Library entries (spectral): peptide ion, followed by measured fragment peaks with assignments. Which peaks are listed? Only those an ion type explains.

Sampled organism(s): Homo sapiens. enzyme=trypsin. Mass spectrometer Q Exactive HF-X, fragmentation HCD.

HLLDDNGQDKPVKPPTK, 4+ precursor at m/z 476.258
110.072 / 370 (imm. H)
129.102 / 999 (y1-H2O)
130.086 / 119 (y1-NH3)
147.113 / 212 (y1)
199.108 / 94 (PT internal)
221.636 / 209 (y4++)
223.155 / 347 (a2)
230.150 / 64 (y2-H2O)
244.130 / 53 (DK internal)
248.161 / 88 (y2)
251.150 / 523 (b2)
325.224 / 87 (KPV internal)
345.213 / 316 (y3)
346.223 / 208 (b3-H2O)
364.234 / 150 (b3)
383.744 / 125 (y7++)
424.255 / 98 (y4-H2O)
442.266 / 871 (y4)
479.260 / 228 (b4)
570.361 / 97 (y5)
594.288 / 260 (b5)
597.844 / 83 (y11++)
765.350 / 120 (b7)
766.485 / 283 (y7)
Confidence: 0.99

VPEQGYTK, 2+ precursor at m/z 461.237
129.102 / 131 (y1-H2O)
130.086 / 97 (y1-NH3)
136.076 / 67 (imm. Y)
147.113 / 112 (y1)
169.134 / 79 (a2)
197.129 / 49 (b2)
199.108 / 239 (PE-CO internal)
227.103 / 233 (PE internal)
230.150 / 33 (y2-H2O)
240.098 / 20 (EQ-H2O internal)
248.161 / 141 (y2)
258.109 / 24 (EQ internal)
297.119 / 27 (EQG-H2O internal)
315.130 / 27 (EQG internal)
322.139 / 17 (GYT internal)
349.152 / 44 (QGY internal)
355.161 / 94 (PEQ internal)
402.698 / 82 (y7-H2O++)
403.193 / 36 (y7-NH3++)
411.223 / 46 (y3)
411.703 / 999 (y7++)
450.198 / 34 (QGYT internal)
468.245 / 178 (y4)
575.246 / 50 (PEQGY internal)
578.292 / 85 (y5-H2O)
579.278 / 154 (y5-NH3)
596.304 / 227 (y5)
676.291 / 19 (PEQGYT internal)
707.337 / 110 (y6-H2O)
725.346 / 404 (y6)
804.389 / 20 (y7-H2O)
822.399 / 298 (y7)
Confidence: 0.99